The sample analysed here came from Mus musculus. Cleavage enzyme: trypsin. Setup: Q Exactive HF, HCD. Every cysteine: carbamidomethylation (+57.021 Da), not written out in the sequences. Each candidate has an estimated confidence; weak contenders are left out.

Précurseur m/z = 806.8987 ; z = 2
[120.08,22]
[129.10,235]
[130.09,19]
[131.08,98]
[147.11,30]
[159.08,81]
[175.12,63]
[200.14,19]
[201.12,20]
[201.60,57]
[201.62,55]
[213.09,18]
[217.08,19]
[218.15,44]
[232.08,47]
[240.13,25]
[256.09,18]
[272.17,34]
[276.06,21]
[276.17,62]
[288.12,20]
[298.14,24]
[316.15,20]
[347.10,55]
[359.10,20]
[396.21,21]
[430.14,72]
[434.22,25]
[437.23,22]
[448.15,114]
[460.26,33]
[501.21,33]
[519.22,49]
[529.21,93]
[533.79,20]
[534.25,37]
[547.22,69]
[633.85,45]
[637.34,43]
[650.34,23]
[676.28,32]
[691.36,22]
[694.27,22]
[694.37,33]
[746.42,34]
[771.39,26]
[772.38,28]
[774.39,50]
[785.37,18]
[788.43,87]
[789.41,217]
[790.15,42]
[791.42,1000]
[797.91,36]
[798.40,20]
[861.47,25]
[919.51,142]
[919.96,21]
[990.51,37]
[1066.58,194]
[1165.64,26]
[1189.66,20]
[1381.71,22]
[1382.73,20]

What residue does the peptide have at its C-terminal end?
It is arginine (R).

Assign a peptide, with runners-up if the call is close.
ACDTVFKPGPPGNPR
Chance of being right: 99%

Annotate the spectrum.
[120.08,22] imm. F
[129.10,235] unassigned
[130.09,19] unassigned
[131.08,98] unassigned
[147.11,30] unassigned
[159.08,81] unassigned
[175.12,63] y(1)
[200.14,19] unassigned
[201.12,20] internal-TV
[201.60,57] unassigned
[201.62,55] unassigned
[213.09,18] unassigned
[217.08,19] internal-DT
[218.15,44] unassigned
[232.08,47] b(2)
[240.13,25] unassigned
[256.09,18] unassigned
[272.17,34] y(2)
[276.06,21] internal-CD
[276.17,62] internal-FK
[288.12,20] unassigned
[298.14,24] internal-DTV-H2O
[316.15,20] internal-DTV
[347.10,55] b(3)
[359.10,20] unassigned
[396.21,21] y(8)++
[430.14,72] b(4)-H2O
[434.22,25] unassigned
[437.23,22] unassigned
[448.15,114] b(4)
[460.26,33] y(9)++
[501.21,33] unassigned
[519.22,49] a(5)
[529.21,93] b(5)-H2O
[533.79,20] y(10)++
[534.25,37] unassigned
[547.22,69] b(5)
[633.85,45] y(12)++
[637.34,43] y(6)
[650.34,23] unassigned
[676.28,32] b(6)-H2O
[691.36,22] y(13)++
[694.27,22] unassigned
[694.37,33] y(7)
[746.42,34] unassigned
[771.39,26] y(14)++
[772.38,28] unassigned
[774.39,50] y(8)-NH3
[785.37,18] unassigned
[788.43,87] unassigned
[789.41,217] unassigned
[790.15,42] unassigned
[791.42,1000] y(8)
[797.91,36] unassigned
[798.40,20] p-NH3++
[861.47,25] unassigned
[919.51,142] y(9)
[919.96,21] unassigned
[990.51,37] unassigned
[1066.58,194] y(10)
[1165.64,26] y(11)
[1189.66,20] unassigned
[1381.71,22] y(13)
[1382.73,20] unassigned

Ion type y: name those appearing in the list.
y1, y2, y6, y7, y8, y9, y10, y11, y12, y13 and y14.

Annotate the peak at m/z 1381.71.
m/z 1381.71: y(13), the last 13 residues (DTVFKPGPPGNPR), charge 1+.